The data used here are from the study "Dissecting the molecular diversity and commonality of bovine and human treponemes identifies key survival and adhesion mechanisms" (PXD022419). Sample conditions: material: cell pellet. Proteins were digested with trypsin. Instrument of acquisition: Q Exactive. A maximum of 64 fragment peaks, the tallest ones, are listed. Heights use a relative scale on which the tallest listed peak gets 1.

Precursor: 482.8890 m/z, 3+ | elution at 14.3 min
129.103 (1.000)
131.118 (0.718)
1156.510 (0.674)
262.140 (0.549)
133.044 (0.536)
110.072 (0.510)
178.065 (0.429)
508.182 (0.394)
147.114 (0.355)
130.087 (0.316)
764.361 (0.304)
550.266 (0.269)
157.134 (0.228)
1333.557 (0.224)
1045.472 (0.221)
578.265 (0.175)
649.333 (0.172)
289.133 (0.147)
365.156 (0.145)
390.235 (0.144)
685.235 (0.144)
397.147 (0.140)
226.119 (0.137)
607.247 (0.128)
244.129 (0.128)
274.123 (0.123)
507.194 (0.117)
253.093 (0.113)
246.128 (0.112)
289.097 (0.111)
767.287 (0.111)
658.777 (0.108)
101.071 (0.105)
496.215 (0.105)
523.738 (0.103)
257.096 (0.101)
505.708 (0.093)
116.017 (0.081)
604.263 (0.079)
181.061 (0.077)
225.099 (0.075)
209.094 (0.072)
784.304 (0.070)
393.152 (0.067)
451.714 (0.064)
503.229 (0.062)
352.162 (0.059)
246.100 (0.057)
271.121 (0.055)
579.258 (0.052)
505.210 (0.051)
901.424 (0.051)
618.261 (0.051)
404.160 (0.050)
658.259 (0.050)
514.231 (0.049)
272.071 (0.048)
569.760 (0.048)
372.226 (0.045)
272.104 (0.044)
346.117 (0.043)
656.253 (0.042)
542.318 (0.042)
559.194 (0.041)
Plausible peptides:
1. LC(cam)QGSHDVC(cam)KDK: almost certain
Mods: carbamidomethylation on C2 and carbamidomethylation on C9
Calculated mass: 1445.6391 Da
Neutral mass: 1445.645 Da
Assigned peaks: 101.071 Imm-Q; 110.072 Imm-H; 129.103 y1-H2O; 130.087 y1-NH3; 133.044 Imm-C(cam); 147.114 y1; 225.099 internal-SH; 244.129 y2-H2O; 246.128 a2; 253.093 internal-HD; 262.140 y2; 274.123 b2; 289.097 internal-C(cam)Q; 289.133 internal-C(cam)K; 346.117 internal-C(cam)QG; 352.162 internal-HDV; 372.226 y3-H2O; 390.235 y3; 397.147 internal-GSHD; 404.160 internal-C(cam)KD; 503.229 internal-DVC(cam)K; 514.231 y9-H2O(2+); 550.266 y4; 578.265 y10-H2O(2+); 649.333 y5; 658.777 y11-NH3(2+); 764.361 y6; 901.424 y7; 1045.472 y9; 1156.510 y10-NH3; 1333.557 y11